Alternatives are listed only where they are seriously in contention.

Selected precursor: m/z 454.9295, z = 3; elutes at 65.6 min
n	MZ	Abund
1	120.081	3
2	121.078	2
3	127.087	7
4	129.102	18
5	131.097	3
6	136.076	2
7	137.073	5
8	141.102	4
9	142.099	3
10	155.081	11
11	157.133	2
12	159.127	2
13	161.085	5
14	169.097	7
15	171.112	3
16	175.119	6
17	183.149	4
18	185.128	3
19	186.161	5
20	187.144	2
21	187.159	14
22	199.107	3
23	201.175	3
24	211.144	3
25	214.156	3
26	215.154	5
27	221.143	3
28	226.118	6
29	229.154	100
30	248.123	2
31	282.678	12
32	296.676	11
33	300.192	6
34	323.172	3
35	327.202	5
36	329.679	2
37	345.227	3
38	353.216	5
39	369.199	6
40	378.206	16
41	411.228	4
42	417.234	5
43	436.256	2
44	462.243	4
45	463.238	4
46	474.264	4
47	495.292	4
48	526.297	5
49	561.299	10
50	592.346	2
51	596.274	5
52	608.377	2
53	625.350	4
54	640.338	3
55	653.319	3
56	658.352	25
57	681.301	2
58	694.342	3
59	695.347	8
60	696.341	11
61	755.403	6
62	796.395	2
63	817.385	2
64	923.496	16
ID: LPTKPAPPSEAVR (99%)
Mods: none | Error: -0.0 ppm | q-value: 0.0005 | Residues the ladder does not order: P5-A6, A11-V12
Marked peaks: y1 175.119 | y3 345.227 | y4 474.264 | y5 561.299 | y6 658.352 | y6++ 329.679 | y7 755.403 | y7++ 378.206 | y9 923.496 | y10++ 526.297 | y12++ 625.350 | y12+++ 417.234 | b2 211.144 | b6 608.377 | b7++ 353.216 | y6-H2O 640.338 | y7-H2O++ 369.199 | b9-H2O++ 436.256 | a2 183.149 | int. PTK 327.202 | int. PTKPA 495.292 | int. PTKPAP 592.346

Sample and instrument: The sample originates from Physcomitrium patens. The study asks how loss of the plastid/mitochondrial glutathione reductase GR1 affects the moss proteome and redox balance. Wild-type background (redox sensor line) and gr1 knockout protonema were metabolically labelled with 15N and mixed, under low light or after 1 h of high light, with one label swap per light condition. Conditions of this sample: material: protonema; treatment: low light; mixed genotypes: wild type background (plastid roGFP2 sensor line) and gr1 knockout. Proteins were cut into peptides with trypsin. Which instrument and fragmentation? Q Exactive and HCD.